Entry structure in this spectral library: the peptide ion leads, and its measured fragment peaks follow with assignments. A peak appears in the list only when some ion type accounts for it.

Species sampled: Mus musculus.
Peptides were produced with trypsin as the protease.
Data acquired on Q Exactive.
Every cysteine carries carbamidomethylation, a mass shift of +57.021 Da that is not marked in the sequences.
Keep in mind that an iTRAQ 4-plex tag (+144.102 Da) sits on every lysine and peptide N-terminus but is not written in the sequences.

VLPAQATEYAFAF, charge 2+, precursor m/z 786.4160
1188.637=10 [b10]
1117.602=14 [b9]
1089.604=4 [a9]
954.537=84 [b8]
936.527=27 [b8-18]
926.544=6 [a8]
825.496=19 [b7]
807.485=25 [b7-18]
724.447=49 [b6]
696.451=2 [a6]
653.410=61 [b5]
625.416=6 [a5]
598.283=12 [internal-PAQATE]
525.352=46 [b4]
497.356=3 [a4]
469.238=3 [internal-PAQAT]
465.198=2 [internal-ATEY]
454.314=3 [b3]
410.239=3 [internal-LPAQ]
394.160=3 [internal-TEY]
382.176=3 [internal-YAF]
368.193=11 [internal-PAQA]
357.262=47 [b2]
302.134=2 [internal-ATE]
297.155=22 [internal-PAQ]
293.112=4 [internal-EY]
290.150=2 [internal-AFA]
284.124=8 [internal-ATE-18]
275.102=3 [internal-EY-18]
265.117=4 [internal-EY-28]
244.177=12 [b1]
237.123=19 [y2]
235.107=9 [internal-YA]
231.097=10 [internal-TE]
219.113=23 [y2-18]
216.182=3 [a1]
213.087=10 [internal-TE-18]
207.113=8 [internal-YA-28]
200.103=3 [internal-AQ]
173.092=2 [internal-AT]
169.097=3 [internal-PA]
166.086=30 [y1]
155.081=11 [internal-AT-18]
145.108=6 [cleaved tag]
136.076=100 [immonium Y]
120.081=89 [immonium F]
102.055=8 [immonium E]
101.071=5 [immonium Q]
Chance of being right: 0.99

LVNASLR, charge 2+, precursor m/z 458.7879
742.458=3 [b6]
659.383=100 [y6]
642.354=3 [y6-17]
641.373=6 [y6-18]
629.374=12 [b5]
611.364=19 [b5-18]
601.380=3 [a5]
560.315=46 [y5]
543.289=13 [y5-17]
542.343=20 [b4]
514.347=4 [a4]
471.305=21 [b3]
450.278=4 [precursor-17^2]
446.272=15 [y4]
429.246=5 [y4-17]
386.202=3 [internal-NASL]
375.234=8 [y3]
358.207=11 [y3-17]
357.262=10 [b2]
329.267=3 [a2]
288.203=7 [y2]
285.155=6 [internal-VNA]
273.120=3 [internal-NAS]
271.176=16 [y2-17]
258.193=39 [b1]
255.108=6 [internal-NAS-18]
230.198=21 [a1]
214.118=6 [internal-VN]
201.123=6 [internal-SL]
186.087=8 [internal-NA]
175.119=72 [y1]
173.129=7 [internal-SL-28]
158.092=20 [y1-17]
157.109=3 [y1-18]
145.108=64 [cleaved tag]
112.087=6 [immonium R-17]
Chance of being right: 0.99

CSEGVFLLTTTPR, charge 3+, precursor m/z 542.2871
948.553=4 [y8]
937.457=9 [b7]
824.373=63 [b6]
801.483=13 [y7]
796.377=10 [a6]
783.474=4 [y7-18]
688.399=50 [y6]
677.305=100 [b5]
670.389=11 [y6-18]
649.309=28 [a5]
578.236=65 [b4]
575.314=75 [y5]
557.306=3 [y5-18]
521.215=12 [b3]
493.219=3 [a3]
474.267=26 [y4]
456.256=3 [y4-18]
392.171=3 [b2]
373.219=9 [y3]
356.192=4 [y3-17]
305.140=10 [b1]
277.144=3 [a1]
272.172=14 [y2]
261.159=3 [internal-FL]
255.145=28 [y2-17]
233.165=7 [internal-FL-28]
215.139=3 [internal-LT]
197.128=3 [internal-LT-18]
187.144=4 [internal-LT-28]
175.119=19 [y1]
158.092=5 [y1-17]
157.097=3 [internal-GV]
145.108=18 [cleaved tag]
120.081=67 [immonium F]
Chance of being right: 0.99